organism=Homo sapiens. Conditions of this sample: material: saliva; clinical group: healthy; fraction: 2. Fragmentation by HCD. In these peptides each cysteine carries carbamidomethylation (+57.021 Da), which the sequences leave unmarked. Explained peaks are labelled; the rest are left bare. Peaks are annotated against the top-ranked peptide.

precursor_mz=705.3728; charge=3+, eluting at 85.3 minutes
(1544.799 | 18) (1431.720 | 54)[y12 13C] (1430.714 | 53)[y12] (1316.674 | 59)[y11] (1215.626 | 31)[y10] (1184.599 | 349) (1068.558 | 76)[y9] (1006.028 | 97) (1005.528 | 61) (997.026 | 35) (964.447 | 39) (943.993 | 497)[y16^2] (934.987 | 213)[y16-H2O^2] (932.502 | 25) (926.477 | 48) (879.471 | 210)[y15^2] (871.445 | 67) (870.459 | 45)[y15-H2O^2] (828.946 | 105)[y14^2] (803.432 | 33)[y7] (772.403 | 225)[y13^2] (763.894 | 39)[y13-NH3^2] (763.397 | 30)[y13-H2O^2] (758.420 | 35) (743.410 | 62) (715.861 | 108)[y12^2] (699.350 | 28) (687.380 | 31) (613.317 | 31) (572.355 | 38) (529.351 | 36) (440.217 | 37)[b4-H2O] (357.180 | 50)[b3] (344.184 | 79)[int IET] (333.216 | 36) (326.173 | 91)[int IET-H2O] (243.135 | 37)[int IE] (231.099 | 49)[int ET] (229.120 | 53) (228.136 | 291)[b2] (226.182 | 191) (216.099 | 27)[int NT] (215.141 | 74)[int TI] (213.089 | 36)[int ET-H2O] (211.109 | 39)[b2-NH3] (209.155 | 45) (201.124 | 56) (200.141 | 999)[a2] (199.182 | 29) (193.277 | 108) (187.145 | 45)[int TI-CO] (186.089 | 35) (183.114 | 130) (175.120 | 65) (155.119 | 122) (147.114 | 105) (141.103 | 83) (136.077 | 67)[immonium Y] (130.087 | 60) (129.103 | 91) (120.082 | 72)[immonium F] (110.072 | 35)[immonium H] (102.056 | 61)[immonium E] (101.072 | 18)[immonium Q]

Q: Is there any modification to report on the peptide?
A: No, there is none to report.

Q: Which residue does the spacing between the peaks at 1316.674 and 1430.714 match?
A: Measured gap 114.040 versus residue mass 114.043: a match to asparagine (N).

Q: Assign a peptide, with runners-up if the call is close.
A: {"NIETIINTFHQYSVKLGH": 0.90}

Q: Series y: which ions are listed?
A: y7, y9, y10, y11, y12, y13, y14, y15 and y16.

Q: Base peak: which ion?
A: That peak, m/z 200.141, is a2: the first 2 residues (NI), charge 1+, minus CO.